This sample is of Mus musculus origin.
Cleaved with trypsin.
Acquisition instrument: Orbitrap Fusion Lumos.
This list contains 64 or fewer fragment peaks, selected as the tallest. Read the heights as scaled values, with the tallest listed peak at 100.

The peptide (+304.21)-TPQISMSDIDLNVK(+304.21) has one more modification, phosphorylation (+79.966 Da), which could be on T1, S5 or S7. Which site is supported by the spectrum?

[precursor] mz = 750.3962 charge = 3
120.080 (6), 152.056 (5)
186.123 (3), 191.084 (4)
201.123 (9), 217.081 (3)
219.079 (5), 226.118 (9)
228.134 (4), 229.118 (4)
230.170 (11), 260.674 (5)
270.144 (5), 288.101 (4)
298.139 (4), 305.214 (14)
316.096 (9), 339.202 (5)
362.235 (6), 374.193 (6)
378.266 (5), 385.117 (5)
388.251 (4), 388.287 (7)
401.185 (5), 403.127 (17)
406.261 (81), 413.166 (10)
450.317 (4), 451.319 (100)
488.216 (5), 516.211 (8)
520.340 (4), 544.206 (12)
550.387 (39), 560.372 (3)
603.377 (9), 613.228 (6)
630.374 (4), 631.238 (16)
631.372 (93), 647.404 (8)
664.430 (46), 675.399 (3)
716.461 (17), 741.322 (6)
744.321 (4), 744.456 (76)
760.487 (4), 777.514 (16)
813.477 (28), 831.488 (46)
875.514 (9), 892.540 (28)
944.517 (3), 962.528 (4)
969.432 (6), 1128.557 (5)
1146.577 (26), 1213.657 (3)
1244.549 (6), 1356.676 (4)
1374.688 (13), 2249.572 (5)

Site = S7; peptide = (+304.21)-TPQISMS(+79.97)DIDLNVK(+304.21). On the basis of b5+ at 831.488 and b6+ at 962.528, the site that fits is S7, not S5. Checked against b1+ at 406.261, b3+ at 631.372 and b4+ at 744.456: S7 fits, no fit for T1.

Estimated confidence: near certain, 99%
Matched peaks: y1+ at 451.319, y2+ at 550.387, y3+ at 664.430, y4+ at 777.514, y5+ at 892.540, b1+ at 406.261, b3+ at 631.372, b4+ at 744.456, b5+ at 831.488, b6+ at 962.528, b8+ at 1244.549, y3-NH3+ at 647.404, y4-NH3+ at 760.487, y5-NH3+ at 875.514, b5-H2O+ at 813.477, b6-H2O+ at 944.517, b8-H3PO4+ at 1146.577, b10-H3PO4+ at 1374.688, a1+ at 378.266, a3+ at 603.377, a4+ at 716.461, int. SM-CO at 191.084, int. IS at 201.123, int. SM at 219.079, int. PQ at 226.118, int. LN at 228.134, int. DI at 229.118, int. PQI at 339.202, intact tag at 305.214